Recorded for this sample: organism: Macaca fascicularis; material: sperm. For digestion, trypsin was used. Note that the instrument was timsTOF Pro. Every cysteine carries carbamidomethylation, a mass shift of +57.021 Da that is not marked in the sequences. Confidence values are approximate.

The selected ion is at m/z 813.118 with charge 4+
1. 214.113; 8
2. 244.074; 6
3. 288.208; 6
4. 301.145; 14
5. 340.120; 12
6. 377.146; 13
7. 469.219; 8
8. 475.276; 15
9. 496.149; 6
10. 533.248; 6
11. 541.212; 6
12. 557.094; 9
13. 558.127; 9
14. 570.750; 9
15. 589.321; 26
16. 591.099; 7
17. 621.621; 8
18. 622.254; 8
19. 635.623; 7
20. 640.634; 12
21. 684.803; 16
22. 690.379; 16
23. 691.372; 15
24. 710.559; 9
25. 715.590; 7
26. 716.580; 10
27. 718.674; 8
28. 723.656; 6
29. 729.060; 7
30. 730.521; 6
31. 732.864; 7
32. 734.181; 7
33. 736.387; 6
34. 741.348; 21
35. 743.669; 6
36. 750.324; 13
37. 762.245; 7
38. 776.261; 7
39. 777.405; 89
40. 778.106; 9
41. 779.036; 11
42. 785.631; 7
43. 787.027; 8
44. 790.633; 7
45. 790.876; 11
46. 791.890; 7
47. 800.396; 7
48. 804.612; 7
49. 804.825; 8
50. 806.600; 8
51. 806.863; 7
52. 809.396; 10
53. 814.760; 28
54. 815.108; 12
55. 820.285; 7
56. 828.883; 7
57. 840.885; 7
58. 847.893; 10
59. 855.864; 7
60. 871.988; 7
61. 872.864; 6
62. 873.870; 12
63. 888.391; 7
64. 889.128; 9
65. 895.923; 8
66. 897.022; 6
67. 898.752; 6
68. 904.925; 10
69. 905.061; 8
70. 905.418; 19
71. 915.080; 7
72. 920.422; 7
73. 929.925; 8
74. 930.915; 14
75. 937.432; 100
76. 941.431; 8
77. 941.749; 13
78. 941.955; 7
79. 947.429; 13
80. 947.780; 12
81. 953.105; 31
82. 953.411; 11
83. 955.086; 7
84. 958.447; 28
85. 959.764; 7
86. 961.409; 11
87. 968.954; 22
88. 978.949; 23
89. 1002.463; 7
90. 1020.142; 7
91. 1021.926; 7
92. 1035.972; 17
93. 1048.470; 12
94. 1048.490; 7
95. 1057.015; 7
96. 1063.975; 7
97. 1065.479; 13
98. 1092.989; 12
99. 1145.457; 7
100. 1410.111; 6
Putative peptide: SSAMPQNYQDSLGHEVIVNNQCSTNSLQK, 0.90
Modified residues: only the fixed ones
Molecular formula: C133H213N41O50S2
Monoisotopic mass: 3248.4826 Da
Bonds covered: 10 of 28
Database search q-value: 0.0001
Order not fixed by the main ion series: S1-M4, P5-V16, I17-V18, S26-K29
Peak annotations: 937.43 [y8] | 777.41 [y7] | 958.45 [y25³⁺] | 589.32 [y5] | 978.95 [b18²⁺] | 1035.97 [b19²⁺] | 690.38 [y6] | 475.28 [y4] | 377.15 [b4] | 1065.48 [y9] | 1048.47 [y9-NH3] | 1092.99 [b20²⁺] | 469.22 [y8²⁺] | 872.86 [b16²⁺] | 533.25 [y9²⁺]